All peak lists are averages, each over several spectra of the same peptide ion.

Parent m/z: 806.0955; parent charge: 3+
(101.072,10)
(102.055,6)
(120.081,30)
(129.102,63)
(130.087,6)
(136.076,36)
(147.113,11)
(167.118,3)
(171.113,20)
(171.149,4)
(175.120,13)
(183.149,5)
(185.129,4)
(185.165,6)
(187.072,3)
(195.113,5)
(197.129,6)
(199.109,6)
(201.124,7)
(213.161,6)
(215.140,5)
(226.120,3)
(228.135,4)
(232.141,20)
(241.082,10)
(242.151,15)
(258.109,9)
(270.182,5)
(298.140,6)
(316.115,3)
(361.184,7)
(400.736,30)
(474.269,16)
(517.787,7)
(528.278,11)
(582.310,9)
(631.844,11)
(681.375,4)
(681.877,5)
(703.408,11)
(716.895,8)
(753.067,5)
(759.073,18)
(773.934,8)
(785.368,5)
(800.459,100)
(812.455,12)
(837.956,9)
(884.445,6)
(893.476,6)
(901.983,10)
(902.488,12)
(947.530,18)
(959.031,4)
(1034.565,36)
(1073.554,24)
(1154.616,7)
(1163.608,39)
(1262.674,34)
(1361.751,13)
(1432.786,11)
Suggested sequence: [Carbamyl]-VKDDLQELAVVESFPTKIEGR
P(correct): 50%
Also possible: VK[Carbamyl]DDLQELAVVESFPTKIEGR (45%)
From protein: Translation initiation factor IF-3 (infC, P0A707)
Taxon: Escherichia coli
Assigned peaks (first sequence): 101.072 -> immonium Q; 102.055 -> immonium E; 120.081 -> immonium F; 171.113 -> internal AV; 175.120 -> y1; 185.129 -> internal LA; 187.072 -> internal EG; 199.109 -> internal PT; 232.141 -> y2; 242.151 -> internal LQ; 258.109 -> internal QE; 270.182 -> internal AVV; 361.184 -> y3; 400.736 -> y7 2+; 474.269 -> y4; 517.787 -> y9 2+; 528.278 -> b9 2+; 582.310 -> y10 2+; 631.844 -> y11 2+; 681.375 -> y12 2+; 681.877 -> y12 2+ 13C; 703.408 -> y6; 716.895 -> y13 2+; 800.459 -> y7; 837.956 -> y15 2+; 893.476 -> y16-NH3 2+; 901.983 -> y16 2+; 902.488 -> y16 2+ 13C; 947.530 -> y8; 1034.565 -> y9; 1073.554 -> y19 2+; 1154.616 -> b10; 1163.608 -> y10; 1262.674 -> y11; 1361.751 -> y12; 1432.786 -> y13

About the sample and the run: Source organism: Escherichia coli. Fragmentation technique: HCD.